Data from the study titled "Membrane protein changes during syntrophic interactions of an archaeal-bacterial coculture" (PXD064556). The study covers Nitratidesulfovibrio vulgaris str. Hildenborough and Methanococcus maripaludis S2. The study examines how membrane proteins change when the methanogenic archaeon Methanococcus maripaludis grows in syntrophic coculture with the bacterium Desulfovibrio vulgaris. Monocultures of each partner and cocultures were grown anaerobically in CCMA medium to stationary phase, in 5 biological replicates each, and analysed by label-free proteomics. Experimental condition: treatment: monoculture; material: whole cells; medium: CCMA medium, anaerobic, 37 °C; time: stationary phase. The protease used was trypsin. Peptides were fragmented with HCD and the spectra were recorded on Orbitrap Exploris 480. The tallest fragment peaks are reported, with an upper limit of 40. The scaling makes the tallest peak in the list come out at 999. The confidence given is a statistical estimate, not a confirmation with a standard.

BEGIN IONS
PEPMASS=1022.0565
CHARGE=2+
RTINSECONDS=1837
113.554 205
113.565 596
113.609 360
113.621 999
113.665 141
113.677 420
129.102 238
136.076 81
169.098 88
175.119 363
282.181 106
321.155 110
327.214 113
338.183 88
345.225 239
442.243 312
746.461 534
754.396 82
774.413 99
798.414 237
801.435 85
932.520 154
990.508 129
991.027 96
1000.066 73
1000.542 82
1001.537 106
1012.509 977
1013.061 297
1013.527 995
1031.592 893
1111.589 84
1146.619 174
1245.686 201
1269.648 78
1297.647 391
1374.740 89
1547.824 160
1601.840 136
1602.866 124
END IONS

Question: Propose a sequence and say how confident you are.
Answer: IGRDGGIEVDVGEPIVVYR
Reliability: 0.99
Other contenders: none found

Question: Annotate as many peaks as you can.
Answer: 136.076 [Imm-Y], 175.119 [y_1], 321.155 [y_2-NH3], 327.214 [b_3], 338.183 [y_2], 442.243 [b_4], 746.461 [y_6], 754.396 [b_15 2+], 798.414 [b_8], 801.435 [y_15 2+], 932.520 [y_8], 1012.509 [b_10], 1013.527 [parent-NH3 2+], 1031.592 [y_9], 1111.589 [b_11], 1146.619 [y_10], 1245.686 [y_11], 1269.648 [a_13], 1297.647 [b_13], 1374.740 [y_12]

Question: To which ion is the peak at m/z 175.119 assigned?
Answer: The ion at m/z 175.119 is y_1, corresponding to the last residue (R), charge 1+.

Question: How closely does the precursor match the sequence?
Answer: The calculated value is m/z 1022.0471, and the resulting error is +9.2 ppm.